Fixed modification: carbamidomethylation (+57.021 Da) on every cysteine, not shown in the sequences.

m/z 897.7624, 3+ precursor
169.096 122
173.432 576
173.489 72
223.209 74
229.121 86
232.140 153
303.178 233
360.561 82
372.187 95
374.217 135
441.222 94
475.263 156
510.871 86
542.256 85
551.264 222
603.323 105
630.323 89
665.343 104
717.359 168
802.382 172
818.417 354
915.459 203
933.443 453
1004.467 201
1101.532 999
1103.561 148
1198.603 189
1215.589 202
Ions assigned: 169.096 is internal PA, 232.140 is y2, 303.178 is y3, 372.187 is internal IGSN, 374.217 is y4, 475.263 is y5, 542.256 is y11-H2O 2+, 551.264 is y11 2+, 603.323 is y6, 717.359 is y7, 818.417 is y8, 933.443 is y9, 1004.467 is y10, 1101.532 is y11, 1215.589 is y12
Hits:
1. GAIGSNISIEGYGEQNPADTNQTAAGR: fairly confident
Modified residues: none | Precursor mass error: +4.5 ppm | Intensity explained: 65% | Bonds covered: 11 of 26 | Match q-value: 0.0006 | Source protein: OmpA family protein (ompF, D5RC11) | Position in protein: 143-169 | Neutral mass: 2690.265 Da

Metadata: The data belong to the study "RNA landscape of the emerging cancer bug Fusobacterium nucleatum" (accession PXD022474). The sample material stems from Fusobacterium nucleatum subsp. nucleatum ATCC 23726. Recorded for this sample: strain: ATCC 23726. The enzyme used for digestion was trypsin. Peptides were fragmented with HCD and the spectra were recorded on Orbitrap Fusion.